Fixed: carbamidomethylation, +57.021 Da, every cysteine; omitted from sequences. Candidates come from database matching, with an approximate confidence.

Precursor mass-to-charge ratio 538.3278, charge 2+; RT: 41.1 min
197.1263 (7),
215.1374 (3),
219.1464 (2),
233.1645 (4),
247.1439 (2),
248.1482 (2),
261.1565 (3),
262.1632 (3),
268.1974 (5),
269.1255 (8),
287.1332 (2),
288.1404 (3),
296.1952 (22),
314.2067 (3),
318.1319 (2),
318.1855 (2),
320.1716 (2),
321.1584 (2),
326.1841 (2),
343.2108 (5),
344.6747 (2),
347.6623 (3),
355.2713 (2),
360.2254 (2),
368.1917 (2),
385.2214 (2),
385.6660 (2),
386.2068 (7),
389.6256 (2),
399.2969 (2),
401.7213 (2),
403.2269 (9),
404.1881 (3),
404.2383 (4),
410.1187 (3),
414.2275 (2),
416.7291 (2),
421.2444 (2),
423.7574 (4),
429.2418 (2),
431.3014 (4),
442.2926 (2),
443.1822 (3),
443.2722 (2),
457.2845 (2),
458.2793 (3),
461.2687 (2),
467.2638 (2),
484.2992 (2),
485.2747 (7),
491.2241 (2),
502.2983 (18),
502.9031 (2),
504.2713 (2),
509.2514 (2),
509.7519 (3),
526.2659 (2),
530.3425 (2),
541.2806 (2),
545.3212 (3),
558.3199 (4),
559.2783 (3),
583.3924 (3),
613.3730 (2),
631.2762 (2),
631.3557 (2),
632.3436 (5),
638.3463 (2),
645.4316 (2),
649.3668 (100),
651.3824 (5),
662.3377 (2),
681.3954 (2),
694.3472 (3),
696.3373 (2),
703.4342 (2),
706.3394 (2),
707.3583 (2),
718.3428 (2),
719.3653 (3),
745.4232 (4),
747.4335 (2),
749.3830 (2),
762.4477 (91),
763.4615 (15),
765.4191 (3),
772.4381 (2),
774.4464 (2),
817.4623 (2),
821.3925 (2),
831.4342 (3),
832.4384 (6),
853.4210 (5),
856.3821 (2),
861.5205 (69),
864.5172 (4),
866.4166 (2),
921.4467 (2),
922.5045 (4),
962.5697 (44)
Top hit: ITVLFVVER
Confidence: confident, 99%
PTMs: none
Elemental formula: C51H86N12O13
Calculated monoisotopic mass: 1074.6437 Da
Error: -2.5 ppm
Bonds covered: 6 of 8
Protein match: Arabinose-5-phosphate isomerase (CCNA_02346, A0A0H3CA79)
Residues: 292-300
Precursor neutral mass: 1074.641 Da
Explained peaks: 403.23: y3 +VER, 502.30: y4 +V, 649.37: y5 +F, 762.45: y6 +L, 861.52: y7 +V, 962.57: y8 +T, 215.14: b2 +IT, 314.21: b3 +V, 287.13: y2-NH3, 385.22: y3-H2O, 386.21: y3-NH3, 485.27: y4-NH3, 631.36: y5-H2O, 632.34: y5-NH3, 745.42: y6-NH3, 197.13: b2-H2O, 296.20: b3-H2O, 247.14: internal FV, 360.23: internal VLF

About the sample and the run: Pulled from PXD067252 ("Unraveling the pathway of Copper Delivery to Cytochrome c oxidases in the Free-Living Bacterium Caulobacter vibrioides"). The sample was sourced from Caulobacter vibrioides NA1000. The sample: strain: NA1000; material: whole cells. enzyme=trypsin. Acquisition instrument: timsTOF Pro.